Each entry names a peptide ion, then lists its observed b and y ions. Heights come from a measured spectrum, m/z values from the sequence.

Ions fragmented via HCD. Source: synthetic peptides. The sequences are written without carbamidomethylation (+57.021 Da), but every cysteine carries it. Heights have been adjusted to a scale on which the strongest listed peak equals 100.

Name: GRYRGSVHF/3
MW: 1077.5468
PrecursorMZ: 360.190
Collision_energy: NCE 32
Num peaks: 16
166.086 61 y1
214.130 8 b2
267.151 7 b4^2
295.662 8 b5^2
303.145 16 y2
339.178 100 b6^2
351.688 1 y6^2
377.193 4 b3
388.712 69 b7^2
433.219 4 y7^2
457.241 37 b8^2
546.267 2 y5
590.316 1 b5
677.348 7 b6
702.368 1 y6
776.416 15 b7

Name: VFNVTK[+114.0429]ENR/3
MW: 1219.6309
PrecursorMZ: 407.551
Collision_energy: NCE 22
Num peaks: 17
175.119 6 y1
247.144 28 b2
289.162 16 y2
330.675 13 y4^2
361.187 22 b3
381.199 37 y5^2
418.204 35 y3
430.733 32 y6^2
460.255 6 b4
487.754 65 y7^2
523.767 1 b8^2
561.289 100 y8^2
660.342 22 y4
761.390 61 y5
803.441 1 b6
860.458 12 y6
974.501 2 y7

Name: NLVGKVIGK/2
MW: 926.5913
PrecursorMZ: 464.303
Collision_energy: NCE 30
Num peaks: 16
147.113 22 y1
204.134 100 y2
301.205 4 y6^2
317.218 75 y3
327.203 5 b3
350.739 6 y7^2
384.224 4 b4
407.281 19 y8^2
416.287 55 y4
512.319 94 b5
601.403 24 y6
611.388 38 b6
700.472 5 y7
724.472 17 b7
781.493 5 b8
813.556 6 y8

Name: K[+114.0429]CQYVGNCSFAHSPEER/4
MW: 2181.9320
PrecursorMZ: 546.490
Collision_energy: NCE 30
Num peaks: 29
175.119 4 y1
265.632 1 y4^2
266.121 1 b3^2
304.162 11 y2
309.148 1 y5^2
347.652 4 b4^2
377.678 6 y6^2
403.176 7 b2
407.177 2 y10^3
413.196 6 y7^2
445.191 1 y11^3
486.730 6 y8^2
497.221 1 y13^3
530.257 35 y4
531.234 23 b3
562.734 2 b8^2
610.262 23 y10^2
617.289 24 y5
667.283 14 y11^2
694.298 50 b4
695.794 100 y12^2
745.328 15 y13^2
754.348 19 y6
793.366 4 b5
825.385 11 y7
826.860 4 y14^2
850.388 3 b6
972.453 6 y8
1059.485 5 y9

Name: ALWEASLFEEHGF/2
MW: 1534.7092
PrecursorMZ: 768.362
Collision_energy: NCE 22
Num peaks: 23
166.086 1 y1
185.128 13 b2
223.108 1 y2
360.167 7 y3
371.208 22 b3
489.209 8 y4
500.250 25 b4
571.287 20 b5
618.252 23 y5
657.312 2 b11^2
658.320 10 b6
676.301 100 y11^2
685.822 2 b12^2
732.843 4 y12^2
765.320 44 y6
771.404 6 b7
878.404 19 y7
918.472 7 b8
965.436 46 y8
1036.473 45 y9
1047.515 2 b9
1165.516 29 y10
1351.595 13 y11